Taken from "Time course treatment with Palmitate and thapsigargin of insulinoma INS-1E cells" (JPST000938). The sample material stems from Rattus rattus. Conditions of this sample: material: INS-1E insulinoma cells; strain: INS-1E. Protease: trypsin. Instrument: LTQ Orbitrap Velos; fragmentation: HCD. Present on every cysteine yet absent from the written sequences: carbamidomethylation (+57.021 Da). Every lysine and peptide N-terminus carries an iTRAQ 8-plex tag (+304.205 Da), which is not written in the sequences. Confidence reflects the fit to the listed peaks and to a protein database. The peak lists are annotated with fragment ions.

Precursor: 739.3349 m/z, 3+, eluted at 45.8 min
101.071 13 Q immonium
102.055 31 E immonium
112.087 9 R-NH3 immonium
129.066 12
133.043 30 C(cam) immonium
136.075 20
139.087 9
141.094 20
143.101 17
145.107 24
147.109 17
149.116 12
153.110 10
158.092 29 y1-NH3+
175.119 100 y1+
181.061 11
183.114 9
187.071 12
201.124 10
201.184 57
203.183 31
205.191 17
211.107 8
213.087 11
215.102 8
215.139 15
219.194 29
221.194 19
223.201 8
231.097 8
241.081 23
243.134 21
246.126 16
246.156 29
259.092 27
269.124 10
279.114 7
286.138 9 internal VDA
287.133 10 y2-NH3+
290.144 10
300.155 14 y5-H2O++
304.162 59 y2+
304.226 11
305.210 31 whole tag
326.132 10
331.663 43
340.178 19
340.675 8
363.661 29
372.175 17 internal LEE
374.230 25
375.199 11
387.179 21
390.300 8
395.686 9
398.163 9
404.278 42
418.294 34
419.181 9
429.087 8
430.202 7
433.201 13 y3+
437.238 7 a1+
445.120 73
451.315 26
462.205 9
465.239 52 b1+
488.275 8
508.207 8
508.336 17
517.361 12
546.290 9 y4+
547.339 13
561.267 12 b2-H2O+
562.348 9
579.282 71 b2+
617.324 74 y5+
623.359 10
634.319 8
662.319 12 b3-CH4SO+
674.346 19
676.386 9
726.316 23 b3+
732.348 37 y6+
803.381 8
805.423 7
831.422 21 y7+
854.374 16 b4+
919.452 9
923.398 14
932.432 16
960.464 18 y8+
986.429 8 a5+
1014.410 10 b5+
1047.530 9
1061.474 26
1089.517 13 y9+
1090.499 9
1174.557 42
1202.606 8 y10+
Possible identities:
1) CNM(ox)QCLEEVDALEER (firm, 99%)
Theoretical neutral mass: 2214.9862 Da
Explained intensity: 39%
Cleavages seen: 14 of 14
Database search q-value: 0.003
Protein match: Thiopurine S-methyltransferase (Tpmt, Q9Z0T0)
Protein positions: 207-221
Stretches of unproven order: none